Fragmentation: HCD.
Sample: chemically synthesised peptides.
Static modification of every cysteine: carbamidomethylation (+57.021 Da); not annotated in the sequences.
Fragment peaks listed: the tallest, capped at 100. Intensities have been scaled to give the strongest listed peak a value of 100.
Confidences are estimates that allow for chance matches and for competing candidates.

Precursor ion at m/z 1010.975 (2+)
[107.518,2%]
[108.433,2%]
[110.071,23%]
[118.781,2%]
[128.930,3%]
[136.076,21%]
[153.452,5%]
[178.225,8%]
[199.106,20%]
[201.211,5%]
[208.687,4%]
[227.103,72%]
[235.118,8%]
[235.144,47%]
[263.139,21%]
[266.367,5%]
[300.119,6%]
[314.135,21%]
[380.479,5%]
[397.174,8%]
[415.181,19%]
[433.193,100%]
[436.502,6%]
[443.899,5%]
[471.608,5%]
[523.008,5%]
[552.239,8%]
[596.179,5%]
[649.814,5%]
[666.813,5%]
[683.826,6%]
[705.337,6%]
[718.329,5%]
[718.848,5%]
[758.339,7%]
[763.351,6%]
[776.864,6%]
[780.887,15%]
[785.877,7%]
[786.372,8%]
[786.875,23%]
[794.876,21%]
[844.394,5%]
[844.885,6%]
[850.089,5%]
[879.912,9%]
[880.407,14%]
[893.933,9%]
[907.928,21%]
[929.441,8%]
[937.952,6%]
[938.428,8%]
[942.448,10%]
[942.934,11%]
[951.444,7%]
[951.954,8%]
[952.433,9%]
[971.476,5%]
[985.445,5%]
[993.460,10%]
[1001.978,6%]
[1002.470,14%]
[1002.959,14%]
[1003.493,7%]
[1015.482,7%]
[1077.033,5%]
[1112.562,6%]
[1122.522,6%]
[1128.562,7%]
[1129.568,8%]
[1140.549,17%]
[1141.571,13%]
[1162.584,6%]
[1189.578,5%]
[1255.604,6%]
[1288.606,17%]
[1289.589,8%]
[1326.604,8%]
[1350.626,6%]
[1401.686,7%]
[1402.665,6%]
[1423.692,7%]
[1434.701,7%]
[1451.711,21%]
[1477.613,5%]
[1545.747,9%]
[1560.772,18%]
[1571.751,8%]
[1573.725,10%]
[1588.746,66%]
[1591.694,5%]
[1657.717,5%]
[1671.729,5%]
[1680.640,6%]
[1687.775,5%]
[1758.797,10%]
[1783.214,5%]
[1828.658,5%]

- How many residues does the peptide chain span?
  18 residues long.

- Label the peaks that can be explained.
  433.19: y4 | 758.34: y7 +STH | 1015.48: y9 +RT | 1128.56: y10 +L | 1288.61: y11 +C | 1401.69: y12 +L | 786.88: y14++ +GN | 1687.78: y15 +D | 844.39: y15++ | 1758.80: y16 +A | 879.91: y16++ | 929.44: y17++ +V | 263.14: b2 +YV | 1162.58: b10 | 1350.63: b12 +TS | 1451.71: b13 +T | 1588.75: b14 +H | 794.88: b14++ | 907.93: b16++ +PE | 951.44: b17++ +S | 415.18: y4-H2O | 552.24: y5-H2O | 666.81: b12-H2O++ | 1571.75: b14-NH3 | 785.88: b14-H2O++ | 786.37: b14-NH3++ | 942.45: b17-H2O++ | 942.93: b17-NH3++ | 235.14: a2 | 1423.69: a13 | 1001.98: parent-H2O++ | 1002.47: parent-NH3++ | 199.11: int. PE-CO | 227.10: int. PE | 235.12: int. HP | 314.14: int. PES | 110.07: imm. H | 136.08: imm. Y | 880.41: y16++ isotope | 951.95: b17++ isotope | 1129.57: y10 isotope

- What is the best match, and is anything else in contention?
  1. YVADGNLCLRTSTHPEST - very high, 99%

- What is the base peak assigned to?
  The peak at m/z 433.193 is assigned to y4, which represents the last 4 residues (PEST), charge 1+.